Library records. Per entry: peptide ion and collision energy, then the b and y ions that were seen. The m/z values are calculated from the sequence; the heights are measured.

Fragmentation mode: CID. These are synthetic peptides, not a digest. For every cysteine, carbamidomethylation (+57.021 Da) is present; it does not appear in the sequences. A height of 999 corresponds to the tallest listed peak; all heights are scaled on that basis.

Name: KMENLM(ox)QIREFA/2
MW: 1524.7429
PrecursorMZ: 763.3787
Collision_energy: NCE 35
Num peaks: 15
389.185 118 b3
522.267 588 y4
580.799 118 b9^2
616.312 118 b5
635.351 235 y5
645.321 353 b10^2
699.331 176 y11^2
718.855 999 b11^2
891.406 59 b7
910.445 353 y7
1004.490 235 b8
1023.529 176 y8
1137.572 294 y9
1266.615 294 y10
1397.655 235 y11

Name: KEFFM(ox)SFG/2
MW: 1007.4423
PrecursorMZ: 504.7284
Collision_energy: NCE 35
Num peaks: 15
223.108 178 y2
258.145 36 b2
276.644 54 b4^2
310.140 285 y3
350.162 54 b5^2
393.678 71 b6^2
405.213 250 b3
457.175 232 y4
467.212 999 b7^2
552.282 268 b4
604.244 214 y5
699.317 642 b5
751.312 107 y6
786.349 535 b6
933.417 36 b7

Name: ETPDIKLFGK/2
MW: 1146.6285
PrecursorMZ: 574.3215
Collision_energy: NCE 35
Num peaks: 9
231.098 24 b2
351.203 24 y3
459.276 999 y8^2
464.287 24 y4
509.800 190 y9^2
556.261 523 b5
592.382 71 y5
705.466 95 y6
917.545 214 y8

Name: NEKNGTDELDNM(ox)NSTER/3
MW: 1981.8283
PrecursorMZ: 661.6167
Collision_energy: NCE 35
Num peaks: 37
244.093 87 b2
304.162 130 y2
372.188 65 b3
377.163 87 y6^2
380.167 87 b7^2
405.209 348 y3
434.185 326 y7^2
444.688 217 b8^2
486.231 65 b4
491.698 239 y8^2
492.241 847 y4
501.230 282 b9^2
543.252 43 b5
548.240 456 y9^2
558.744 326 b10^2
606.284 825 y5
612.762 109 y10^2
615.765 130 b11^2
644.300 999 b6
689.283 543 b12^2
720.799 43 y12^2
746.304 261 b13^2
749.310 87 y13^2
753.320 282 y6
759.327 174 b7
789.820 109 b14^2
806.331 152 y14^2
840.344 87 b15^2
867.362 413 y7
870.379 456 y15^2
888.369 413 b8
904.866 109 b16^2
982.389 673 y8
1001.453 239 b9
1095.474 65 y9
1116.480 195 b10
1230.523 43 b11

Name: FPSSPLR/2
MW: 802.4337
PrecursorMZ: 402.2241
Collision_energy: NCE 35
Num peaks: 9
175.119 20 y1
245.128 260 b2
328.690 999 y6^2
332.160 30 b3
385.256 100 y3
419.193 20 b4
472.288 70 y4
559.320 599 y5
656.373 100 y6

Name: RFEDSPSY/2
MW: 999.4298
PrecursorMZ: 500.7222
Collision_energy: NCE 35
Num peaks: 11
182.081 404 y1
269.113 48 y2
366.166 856 y3
410.185 214 b7^2
433.219 48 b3
453.198 95 y4
548.246 143 b4
568.225 24 y5
635.278 999 b5
732.331 48 b6
819.363 999 b7

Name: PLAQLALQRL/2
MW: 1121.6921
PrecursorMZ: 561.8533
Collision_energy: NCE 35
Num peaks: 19
211.144 130 b2
282.181 110 b3
288.203 90 y2
410.240 160 b4
416.262 200 y3
421.266 10 y7^2
456.785 20 y8^2
496.306 999 b9^2
513.327 30 y9^2
523.324 250 b5
529.346 380 y4
594.361 160 b6
600.383 649 y5
707.445 80 b7
713.467 360 y6
835.504 70 b8
841.525 240 y7
912.562 579 y8
1025.647 60 y9

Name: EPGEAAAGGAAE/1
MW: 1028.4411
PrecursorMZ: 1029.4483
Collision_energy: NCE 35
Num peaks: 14
404.178 36 y5
475.215 262 y6
484.204 24 b5
546.252 238 y7
555.241 83 b6
617.289 166 y8
626.278 202 b7
683.299 143 b8
740.321 143 b9
746.332 24 y9
803.353 333 y10
811.358 892 b10
882.395 999 b11
900.406 36 y11

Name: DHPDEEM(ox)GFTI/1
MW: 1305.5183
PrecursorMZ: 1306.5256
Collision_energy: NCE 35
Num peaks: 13
465.173 30 b4
584.275 10 y5
594.215 70 b5
713.317 20 y6
723.258 180 b6
842.360 30 y7
870.293 150 b7
927.315 100 b8
957.387 20 y8
1054.440 999 y9
1074.383 729 b9
1175.431 360 b10
1191.499 240 y10

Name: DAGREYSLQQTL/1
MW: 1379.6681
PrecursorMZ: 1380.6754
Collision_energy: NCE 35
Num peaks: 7
892.416 10 b8
1020.474 30 b9
1137.590 20 y9
1148.533 30 b10
1194.611 70 y10
1249.581 40 b11
1265.648 999 y11

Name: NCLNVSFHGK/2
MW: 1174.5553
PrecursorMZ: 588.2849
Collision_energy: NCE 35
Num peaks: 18
204.134 57 y2
275.081 264 b2
341.193 57 y3
388.165 226 b3
451.248 38 y8^2
486.721 38 b8^2
488.262 999 y4
502.208 151 b4
515.232 57 b9^2
531.263 264 y9^2
575.294 490 y5
601.276 94 b5
674.362 189 y6
688.308 19 b6
788.405 471 y7
901.489 490 y8
972.436 94 b8
1029.457 57 b9